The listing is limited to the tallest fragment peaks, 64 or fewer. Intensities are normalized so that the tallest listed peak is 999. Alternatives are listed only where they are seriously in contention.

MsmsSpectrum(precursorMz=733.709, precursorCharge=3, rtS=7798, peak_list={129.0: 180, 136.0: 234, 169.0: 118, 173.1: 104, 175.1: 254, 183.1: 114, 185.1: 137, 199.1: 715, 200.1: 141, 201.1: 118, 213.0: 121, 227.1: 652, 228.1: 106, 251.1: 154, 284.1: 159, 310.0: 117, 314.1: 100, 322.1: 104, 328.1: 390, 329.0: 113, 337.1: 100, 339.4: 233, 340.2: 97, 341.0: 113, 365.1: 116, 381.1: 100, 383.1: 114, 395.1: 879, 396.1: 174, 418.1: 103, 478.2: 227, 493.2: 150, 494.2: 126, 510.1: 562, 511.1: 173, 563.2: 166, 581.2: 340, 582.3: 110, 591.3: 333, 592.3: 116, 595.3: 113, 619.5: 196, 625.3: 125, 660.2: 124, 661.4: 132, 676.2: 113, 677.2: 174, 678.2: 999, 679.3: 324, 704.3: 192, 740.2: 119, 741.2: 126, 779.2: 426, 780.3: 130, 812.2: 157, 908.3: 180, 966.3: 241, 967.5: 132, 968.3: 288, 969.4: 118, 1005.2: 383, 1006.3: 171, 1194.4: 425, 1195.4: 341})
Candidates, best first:
  LLGVAHLFDLDPETPAN(deam)GYR: fairly high, 90%
Modified residues: deamidation on N17 | Formula: C100H151N25O31 | Monoisotopic mass: 2198.1008 Da | Share of listed intensity explained: 62% | From protein: Hormone-sensitive lipase (LIPE, Q05469) | Position in protein: 355-374 | Measured neutral mass: 2198.105 Da
Assignments: immonium Y at 136.0, y1 at 175.1, a2 at 199.1, b2 at 227.1, b3 at 284.1, b4-H2O at 365.1, b4 at 383.1, y3 at 395.1, y3 isotope at 396.1, y4 at 510.1, y4 isotope at 511.1, a6 or y5-H2O at 563.2, y5 at 581.2, y5 isotope at 582.3, b6 at 591.3, b6 isotope at 592.3, y6-H2O at 660.2, y6 at 678.2, y6 isotope at 679.3, b7 at 704.3, y7 at 779.2, y7 isotope at 780.3, y8 at 908.3, y9 at 1005.2, y9 isotope at 1006.3, b11 at 1194.4, b11 isotope at 1195.4

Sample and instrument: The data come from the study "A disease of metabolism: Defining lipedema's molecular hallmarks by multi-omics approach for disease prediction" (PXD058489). The specimen is from Homo sapiens. Experimental condition: run type: fraction series; material: subcutaneous adipose tissue; fraction: gel slice 1. Peptides were produced with trypsin as the protease. Instrument for these spectra: Orbitrap Fusion Lumos. Fragment m/z values are accurate only to about 0.5.